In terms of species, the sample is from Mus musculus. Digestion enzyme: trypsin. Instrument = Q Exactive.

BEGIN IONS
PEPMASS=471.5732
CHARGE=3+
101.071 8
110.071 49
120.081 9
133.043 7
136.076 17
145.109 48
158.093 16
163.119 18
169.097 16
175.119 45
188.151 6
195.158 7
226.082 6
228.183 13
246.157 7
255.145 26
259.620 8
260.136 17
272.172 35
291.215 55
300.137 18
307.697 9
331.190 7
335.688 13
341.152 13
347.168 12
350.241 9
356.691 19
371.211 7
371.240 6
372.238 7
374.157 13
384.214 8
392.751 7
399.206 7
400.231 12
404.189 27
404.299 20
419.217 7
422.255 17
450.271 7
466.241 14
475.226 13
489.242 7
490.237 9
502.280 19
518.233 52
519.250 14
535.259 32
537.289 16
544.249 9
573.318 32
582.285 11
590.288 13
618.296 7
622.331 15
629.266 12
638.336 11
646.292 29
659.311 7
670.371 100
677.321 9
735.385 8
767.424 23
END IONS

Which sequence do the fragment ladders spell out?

Precursor neutral mass is 1411.698 Da (m/z 471.5732, charge state 3+).

The y series is read from the C-terminus and starts from water plus a proton (19.018):
y1 175.119: +156.101 = R
y2 272.172: +97.053 = P
y3 371.240: +99.068 = V
y4 502.280: +131.040 = M
y5 573.318: +71.038 = A
y6 670.371: +97.053 = P
y7 767.424: +97.053 = P
Last y ion to MH+: 645.28 = residues not identified by this step

Start at 1.007 (a proton) and follow the b series from the N-terminus:
b1 260.136: +259.129 = D with the terminal +144.10
b2 347.168: +87.032 = S
b3 404.189: +57.021 = G
b4 518.233: +114.044 = N
b5 646.292: +128.059 = Q

The matched sequence, [iTRAQ4plex]-DSGNQPPAMVPR, has a theoretical mass of 1411.700 Da.

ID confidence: 0.99
Annotated peaks: 670.371 y6; 518.233 b4; 145.109 intact tag; 175.119 y1; 272.172 y2; 573.318 y5; 646.292 b5; 404.189 b3; 255.145 y2-NH3; 767.424 y7; 502.280 y4; 300.137 internal-PAM; 260.136 b1; 158.093 y1-NH3; 169.097 internal-PA; 335.688 y6 2+; 629.266 b5-NH3; 347.168 b2; 490.237 a4; 384.214 y7 2+; 101.071 Q immonium; 618.296 a5; 399.206 internal-PAMV; 371.240 y3